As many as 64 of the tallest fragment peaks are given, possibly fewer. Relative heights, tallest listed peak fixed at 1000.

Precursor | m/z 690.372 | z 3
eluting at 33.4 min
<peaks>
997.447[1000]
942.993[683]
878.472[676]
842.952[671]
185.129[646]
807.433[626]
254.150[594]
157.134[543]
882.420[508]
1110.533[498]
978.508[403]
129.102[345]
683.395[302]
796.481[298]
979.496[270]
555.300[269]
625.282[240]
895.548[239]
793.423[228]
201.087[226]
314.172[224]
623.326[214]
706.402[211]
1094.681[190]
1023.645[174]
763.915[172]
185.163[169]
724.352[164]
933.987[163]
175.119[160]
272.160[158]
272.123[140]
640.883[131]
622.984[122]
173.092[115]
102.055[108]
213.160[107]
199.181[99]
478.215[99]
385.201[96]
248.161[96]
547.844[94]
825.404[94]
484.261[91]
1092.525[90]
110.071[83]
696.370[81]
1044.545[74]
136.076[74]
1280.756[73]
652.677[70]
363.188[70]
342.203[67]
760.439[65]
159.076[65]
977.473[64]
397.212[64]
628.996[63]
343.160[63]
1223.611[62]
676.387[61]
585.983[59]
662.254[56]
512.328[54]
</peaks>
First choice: LAEAASDMWAKVIKATAHR
Match probability: 0.99
Modifications: none
Calculated mass: 2068.0888 Da
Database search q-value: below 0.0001
Organism: Akkermansia muciniphila
Neutral mass: 2068.094 Da
Residues whose order the peaks leave open: T16-H18
Assigned peaks:
y_17++: 942.993
y_16++: 878.472
y_15++: 842.952
b_2: 185.129
y_14++: 807.433
a_2: 157.134
y_18++: 978.508
y_6: 683.395
y_7: 796.481
y_5: 555.300
y_8: 895.548
b_15++: 793.423
internal AE: 201.087
b_3: 314.172
y_12++: 706.402
y_10: 1094.681
y_9: 1023.645
y_13++: 763.915
internal VI-CO: 185.163
y_17-H2O++: 933.987
y_1: 175.119
internal AEA: 272.123
y_11++: 640.883
internal AT: 173.092
E immonium: 102.055
internal VI: 213.160
y_10++: 547.844
y_4: 484.261
H immonium: 110.071
y_11: 1280.756
y_18+++: 652.677
y_6++: 342.203
y_17+++: 628.996
internal AEAA: 343.160
y_16+++: 585.983
y_9++: 512.328
Likely co-fragmented peptide: GTLLDGTVFDDTK [z=2] - b_2 159.076, y_2 248.161, b_3 272.160, y_3 363.188, y_4 478.215, y_5 625.282, y_6 724.352, y_7 825.404, y_8 882.420, y_9 997.447, y_10 1110.533, y_11 1223.611

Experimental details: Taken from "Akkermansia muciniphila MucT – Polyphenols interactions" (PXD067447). Origin (species): Akkermansia muciniphila ATCC BAA-835. Experimental condition: strain: MucT (ATCC BAA-835); material: cells; medium: basal medium; treatment: vehicle control; time: 21 h. Cleavage enzyme: trypsin. Spectra were acquired by HCD fragmentation; the instrument was Orbitrap Exploris 480.